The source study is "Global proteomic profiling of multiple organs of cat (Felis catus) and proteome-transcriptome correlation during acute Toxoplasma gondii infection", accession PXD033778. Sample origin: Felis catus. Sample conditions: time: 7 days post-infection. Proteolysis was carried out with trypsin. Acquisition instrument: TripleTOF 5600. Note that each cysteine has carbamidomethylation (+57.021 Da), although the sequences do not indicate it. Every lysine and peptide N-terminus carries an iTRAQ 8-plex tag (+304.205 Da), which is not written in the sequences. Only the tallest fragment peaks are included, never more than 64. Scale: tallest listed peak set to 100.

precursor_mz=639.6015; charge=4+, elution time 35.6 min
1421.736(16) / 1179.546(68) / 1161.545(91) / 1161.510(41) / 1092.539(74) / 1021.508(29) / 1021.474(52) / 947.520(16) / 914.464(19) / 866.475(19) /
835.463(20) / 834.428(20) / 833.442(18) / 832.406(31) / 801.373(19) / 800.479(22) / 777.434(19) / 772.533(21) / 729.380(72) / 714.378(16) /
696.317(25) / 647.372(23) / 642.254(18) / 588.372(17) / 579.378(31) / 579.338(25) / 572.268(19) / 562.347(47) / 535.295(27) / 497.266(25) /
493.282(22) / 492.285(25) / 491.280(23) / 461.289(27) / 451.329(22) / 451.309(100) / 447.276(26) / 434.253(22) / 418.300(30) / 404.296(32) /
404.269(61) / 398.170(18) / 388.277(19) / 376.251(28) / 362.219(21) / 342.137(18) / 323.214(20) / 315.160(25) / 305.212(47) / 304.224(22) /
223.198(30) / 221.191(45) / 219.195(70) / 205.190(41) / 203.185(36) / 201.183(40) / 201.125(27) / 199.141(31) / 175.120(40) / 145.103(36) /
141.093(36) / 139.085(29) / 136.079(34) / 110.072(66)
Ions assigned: Imm-H at 110.07, tag ion at 305.21, y1 at 451.31, b2 at 535.30, y2-NH3 at 562.35, y2 at 579.38, b4 at 729.38, b6 at 1021.47, b7 at 1092.54, b8-H2O at 1161.55, b8 at 1179.55
Match: TEHGYEASIAGSAIATLQK (90%)
PTMs: only the fixed ones | Chemical formula: C98[13C]14H183N29[15N]2O36 | Mass error: -3.3 ppm | Bonds covered: 7 of 18 | Organism: Felis catus | Residues whose order the peaks leave open: T1-E2, H3-G4, Y5-E6, I9-L17